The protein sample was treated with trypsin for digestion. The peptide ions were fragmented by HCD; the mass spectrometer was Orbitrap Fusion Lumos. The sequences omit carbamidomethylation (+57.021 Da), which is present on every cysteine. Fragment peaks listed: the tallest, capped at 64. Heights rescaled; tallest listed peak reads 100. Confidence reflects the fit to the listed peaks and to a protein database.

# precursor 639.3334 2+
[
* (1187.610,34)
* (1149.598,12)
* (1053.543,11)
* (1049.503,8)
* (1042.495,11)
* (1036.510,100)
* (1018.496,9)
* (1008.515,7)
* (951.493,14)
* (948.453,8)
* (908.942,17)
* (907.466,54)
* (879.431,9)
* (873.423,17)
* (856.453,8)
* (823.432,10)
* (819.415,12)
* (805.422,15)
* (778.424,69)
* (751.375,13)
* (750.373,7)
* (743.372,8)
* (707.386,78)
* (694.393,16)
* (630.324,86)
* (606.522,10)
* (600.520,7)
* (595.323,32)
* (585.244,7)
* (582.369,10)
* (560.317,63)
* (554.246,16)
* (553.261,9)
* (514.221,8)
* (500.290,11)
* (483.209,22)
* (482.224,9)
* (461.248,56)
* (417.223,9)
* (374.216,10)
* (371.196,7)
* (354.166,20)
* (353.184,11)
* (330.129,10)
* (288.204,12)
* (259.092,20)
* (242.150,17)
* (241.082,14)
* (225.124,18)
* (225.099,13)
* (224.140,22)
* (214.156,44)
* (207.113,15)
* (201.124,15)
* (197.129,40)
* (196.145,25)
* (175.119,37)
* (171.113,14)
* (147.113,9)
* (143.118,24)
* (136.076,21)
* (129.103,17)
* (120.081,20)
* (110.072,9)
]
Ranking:
1. QLEEAFVSAQR [fairly high]
Formula: C55H88N16O19
Calculated monoisotopic mass: 1276.6412 Da
Precursor error: +8.7 ppm
Backbone bonds with an ion: 9 of 10
Order not shown by the fragments: A9-Q10
Fragment ions: 1036.510 y9; 630.324 precursor-H2O²⁺; 707.386 y6; 778.424 y7; 560.317 y5; 461.248 y4; 907.466 y8; 214.156 a2; 175.119 y1; 483.209 b4-NH3; 224.140 b2-H2O; 259.092 int. EE; 354.166 b3-NH3; 120.081 immonium F; 225.124 b2-NH3; 242.150 b2; 554.246 b5-NH3; 241.082 int. EE-H2O; 1149.598 y10; 353.184 b3-H2O; 330.129 int. EEA; 374.216 y3; 482.224 b4-H2O; 1018.496 y9-H2O; 553.261 b5-H2O; 371.196 b3